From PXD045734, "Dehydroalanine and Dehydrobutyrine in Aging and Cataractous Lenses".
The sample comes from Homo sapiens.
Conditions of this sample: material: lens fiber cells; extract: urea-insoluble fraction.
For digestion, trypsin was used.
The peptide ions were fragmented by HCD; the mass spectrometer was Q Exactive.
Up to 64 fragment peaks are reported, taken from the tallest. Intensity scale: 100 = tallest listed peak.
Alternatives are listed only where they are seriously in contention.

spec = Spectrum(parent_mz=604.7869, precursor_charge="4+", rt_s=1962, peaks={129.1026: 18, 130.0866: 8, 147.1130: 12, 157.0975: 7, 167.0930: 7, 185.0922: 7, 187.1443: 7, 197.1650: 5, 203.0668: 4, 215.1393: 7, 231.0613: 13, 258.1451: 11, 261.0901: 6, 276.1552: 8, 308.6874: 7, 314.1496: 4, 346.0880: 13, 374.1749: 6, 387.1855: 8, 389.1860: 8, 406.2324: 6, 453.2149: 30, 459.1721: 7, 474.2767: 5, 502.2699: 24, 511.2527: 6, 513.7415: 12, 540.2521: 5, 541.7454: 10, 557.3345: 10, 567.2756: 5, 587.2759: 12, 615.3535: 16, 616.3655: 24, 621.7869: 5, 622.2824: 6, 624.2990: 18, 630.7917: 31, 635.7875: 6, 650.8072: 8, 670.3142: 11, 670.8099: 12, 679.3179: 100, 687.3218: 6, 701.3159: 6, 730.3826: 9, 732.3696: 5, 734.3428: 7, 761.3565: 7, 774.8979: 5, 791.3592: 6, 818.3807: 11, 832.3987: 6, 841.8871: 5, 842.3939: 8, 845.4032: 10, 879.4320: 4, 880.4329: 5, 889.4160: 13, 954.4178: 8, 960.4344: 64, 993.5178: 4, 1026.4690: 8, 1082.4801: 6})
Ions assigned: 147.1130 = y1, 276.1552 = y2, 567.2756 = y4, 624.2990 = y5, 818.3807 = y6, 889.4160 = y7, 1026.4690 = y8, 513.7415 = y8++, 587.2759 = y9++, 630.7917 = y10++, 679.3179 = y11++, 453.2149 = y11+++, 389.1860 = b3, 502.2699 = b4, 615.3535 = b5, 730.3826 = b6, 845.4032 = b7, 960.4344 = b8, 129.1026 = y1-H2O, 130.0866 = y1-NH3, 258.1451 = y2-H2O, 387.1855 = y3-NH3, 621.7869 = y10-H2O++, 622.2824 = y10-NH3++, 670.3142 = y11-H2O++, 670.8099 = y11-NH3++, 687.3218 = b12-NH3++, 791.3592 = b14-NH3++, 474.2767 = a4, 157.0975 = internal PS-CO, 185.0922 = internal PS, 203.0668 = internal DD-CO, 231.0613 = internal DD, 261.0901 = internal ME, 346.0880 = internal DDD, 374.1749 = internal MEI, 459.1721 = internal IDDD
Candidate sequences:
#1 KMEIIDDDVPSFHAH(+57.02)GYQEK, 0.55
#2 KMEIIDDDVPSFH(+57.02)AHGYQEK, 0.15
#3 anything else, 0.30
Precursor neutral mass: 2415.118 Da